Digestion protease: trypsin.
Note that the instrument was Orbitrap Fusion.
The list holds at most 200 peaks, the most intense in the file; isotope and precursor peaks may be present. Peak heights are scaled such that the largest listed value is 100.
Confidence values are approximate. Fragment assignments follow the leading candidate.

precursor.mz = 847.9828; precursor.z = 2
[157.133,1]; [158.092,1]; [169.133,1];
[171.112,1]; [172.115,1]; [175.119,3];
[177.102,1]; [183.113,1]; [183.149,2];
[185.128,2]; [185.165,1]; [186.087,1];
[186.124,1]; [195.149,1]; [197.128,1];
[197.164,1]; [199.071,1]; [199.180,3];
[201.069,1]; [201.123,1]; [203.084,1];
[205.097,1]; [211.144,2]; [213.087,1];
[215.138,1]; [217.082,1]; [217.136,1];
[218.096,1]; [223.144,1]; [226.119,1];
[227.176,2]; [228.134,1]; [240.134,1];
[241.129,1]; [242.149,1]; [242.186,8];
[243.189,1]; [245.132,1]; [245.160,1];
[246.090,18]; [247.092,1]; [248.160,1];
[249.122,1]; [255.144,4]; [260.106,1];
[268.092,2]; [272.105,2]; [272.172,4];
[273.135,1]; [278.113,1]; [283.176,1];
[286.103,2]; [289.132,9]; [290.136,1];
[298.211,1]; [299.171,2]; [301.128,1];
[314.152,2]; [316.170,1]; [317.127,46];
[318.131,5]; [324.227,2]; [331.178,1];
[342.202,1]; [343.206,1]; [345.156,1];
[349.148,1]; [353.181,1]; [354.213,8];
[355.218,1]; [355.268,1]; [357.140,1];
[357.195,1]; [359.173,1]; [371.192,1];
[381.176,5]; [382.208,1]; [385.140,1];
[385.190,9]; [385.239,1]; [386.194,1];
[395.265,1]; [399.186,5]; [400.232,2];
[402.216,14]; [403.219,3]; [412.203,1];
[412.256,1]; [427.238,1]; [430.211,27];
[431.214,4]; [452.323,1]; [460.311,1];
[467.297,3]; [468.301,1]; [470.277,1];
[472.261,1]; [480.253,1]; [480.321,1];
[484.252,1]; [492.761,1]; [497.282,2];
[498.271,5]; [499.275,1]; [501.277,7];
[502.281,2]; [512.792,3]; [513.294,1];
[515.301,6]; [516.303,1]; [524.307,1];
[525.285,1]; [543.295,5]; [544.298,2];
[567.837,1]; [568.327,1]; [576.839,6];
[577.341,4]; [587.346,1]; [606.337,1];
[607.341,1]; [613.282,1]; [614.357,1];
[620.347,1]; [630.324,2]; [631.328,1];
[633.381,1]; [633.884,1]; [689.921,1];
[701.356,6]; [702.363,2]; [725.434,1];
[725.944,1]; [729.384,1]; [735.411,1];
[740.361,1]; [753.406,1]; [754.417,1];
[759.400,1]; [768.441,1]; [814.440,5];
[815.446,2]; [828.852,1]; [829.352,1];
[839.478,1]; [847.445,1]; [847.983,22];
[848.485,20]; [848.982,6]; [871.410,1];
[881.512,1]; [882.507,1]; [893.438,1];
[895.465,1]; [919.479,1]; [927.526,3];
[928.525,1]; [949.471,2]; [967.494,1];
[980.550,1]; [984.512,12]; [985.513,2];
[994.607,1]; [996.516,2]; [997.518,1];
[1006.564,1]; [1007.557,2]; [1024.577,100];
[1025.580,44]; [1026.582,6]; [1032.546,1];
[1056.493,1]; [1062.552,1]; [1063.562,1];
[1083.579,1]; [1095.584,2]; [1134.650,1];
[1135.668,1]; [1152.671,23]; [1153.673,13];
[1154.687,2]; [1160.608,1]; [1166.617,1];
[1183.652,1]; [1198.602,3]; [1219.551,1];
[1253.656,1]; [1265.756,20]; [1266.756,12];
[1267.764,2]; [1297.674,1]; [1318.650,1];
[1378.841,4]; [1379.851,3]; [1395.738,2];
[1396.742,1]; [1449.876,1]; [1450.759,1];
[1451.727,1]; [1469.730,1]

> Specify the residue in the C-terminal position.
Arginine, R.

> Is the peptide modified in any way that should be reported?
No, none to report.

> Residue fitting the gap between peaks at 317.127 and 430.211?
The two peaks differ by 113.084; this matches leucine or isoleucine (L/I), residue mass 113.084.

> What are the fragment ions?
- 175.12: y1 +R
- 272.17: y2 +P
- 400.23: y4 +GA
- 501.28: y5 +T
- 630.32: y6 +E
- 701.36: y7 +A
- 814.44: y8 +L
- 927.53: y9 +L
- 1024.58: y10 +P
- 512.79: y10^2
- 1152.67: y11 +K
- 576.84: y11^2
- 1265.76: y12 +L
- 633.38: y12^2
- 1378.84: y13 +I
- 689.92: y13^2
- 1449.88: y14 +A
- 246.09: b3 +GGM
- 317.13: b4 +A
- 430.21: b5 +I
- 543.30: b6 +L
- 768.44: b8 +KP
- 994.61: b10 +LL
- 158.09: y1-NH3
- 255.14: y2-NH3
- 484.25: y5-NH3
- 1006.56: y10-H2O
- 1007.56: y10-NH3
- 567.84: y11-H2O^2
- 568.33: y11-NH3^2
- 412.20: b5-H2O
- 525.29: b6-H2O
- 218.10: a3
- 289.13: a4
- 402.22: a5
- 515.30: a6
- 839.48: precursor-NH3^2
- 847.98: precursor^2
- 157.13: internal-AI-CO
- 183.15: internal-PL-CO
- 185.13: internal-AI
- 199.18: internal-IL-CO
- 203.08: internal-MA
- 211.14: internal-PL
- 226.12: internal-GAP
- 227.18: internal-IL
- 242.19: internal-LK
- 260.11: internal-GMA
- 298.21: internal-AIL
- 316.17: internal-MAI
- 324.23: internal-PLL
- 355.27: internal-ILK
- 395.27: internal-PLLA
- 452.32: internal-ILKP
- 524.31: internal-PLLAE
- 243.19: internal-LK+i
- 247.09: b3+i
- 290.14: a4+i
- 318.13: b4+i
- 403.22: a5+i
- 431.21: b5+i
- 502.28: y5+i
- 513.29: y10^2+i
- 516.30: a6+i
- 544.30: b6+i
- 577.34: y11^2+i
- 631.33: y6+i
- 633.88: y12^2+i
- 702.36: y7+i
- 815.45: y8+i
- 848.49: precursor^2+i
- 848.98: precursor^2+2i
- 928.53: y9+i
- 1025.58: y10+i
- 1026.58: y10+2i
- 1153.67: y11+i
- 1266.76: y12+i
- 1267.76: y12+2i
- 1379.85: y13+i

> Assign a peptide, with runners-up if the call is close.
GGMAILKPLLAETGAPR [firm, 99%]

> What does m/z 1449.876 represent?
The ion y14 gives the peak at m/z 1449.876; it corresponds to the last 14 residues (AILKPLLAETGAPR), charge 1+.

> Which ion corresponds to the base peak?
Assignment for m/z 1024.577: y10, i.e. the last 10 residues (PLLAETGAPR), charge 1+.

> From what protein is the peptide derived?
Corrinoid methyltransferase protein, putative (SPO2160, Q5LRG8, Ruegeria pomeroyi), residues 85 to 101.